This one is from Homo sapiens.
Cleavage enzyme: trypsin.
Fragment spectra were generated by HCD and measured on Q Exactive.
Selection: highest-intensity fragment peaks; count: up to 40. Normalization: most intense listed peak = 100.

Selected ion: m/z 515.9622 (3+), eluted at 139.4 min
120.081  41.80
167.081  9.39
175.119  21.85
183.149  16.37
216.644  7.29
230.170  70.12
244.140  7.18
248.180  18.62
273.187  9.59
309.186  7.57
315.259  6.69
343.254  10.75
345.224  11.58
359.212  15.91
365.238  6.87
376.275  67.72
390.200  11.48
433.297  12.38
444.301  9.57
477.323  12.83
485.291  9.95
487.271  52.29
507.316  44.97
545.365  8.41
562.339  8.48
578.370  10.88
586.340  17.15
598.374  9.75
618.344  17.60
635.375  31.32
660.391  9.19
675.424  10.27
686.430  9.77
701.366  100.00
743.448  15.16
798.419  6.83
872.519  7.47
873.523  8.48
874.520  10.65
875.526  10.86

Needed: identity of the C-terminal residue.
Lysine, K.

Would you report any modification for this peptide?
Yes. To be listed: a TMT 6/10/11-plex tag on the N-terminus and a TMT 6/10/11-plex tag on K9.

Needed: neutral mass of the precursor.
1544.865 Da, calculated as (m/z − 1.00728) × 3.

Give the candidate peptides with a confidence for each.
[TMT6plex]-EQVDPLQMK[TMT6plex]
Probability correct: 0.99

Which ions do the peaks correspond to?
intact tag = 230.170, b(1) = 359.212, y(1) = 376.275, b(2) = 487.271, y(2) = 507.316, b(3) = 586.340, y(3)-NH3 = 618.344, y(3) = 635.375, b(4) = 701.366, b(5) = 798.419

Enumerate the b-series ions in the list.
b1, b2, b3, b4 and b5.

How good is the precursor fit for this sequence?
By calculation the m/z is 515.9619, which means an error of +0.6 ppm.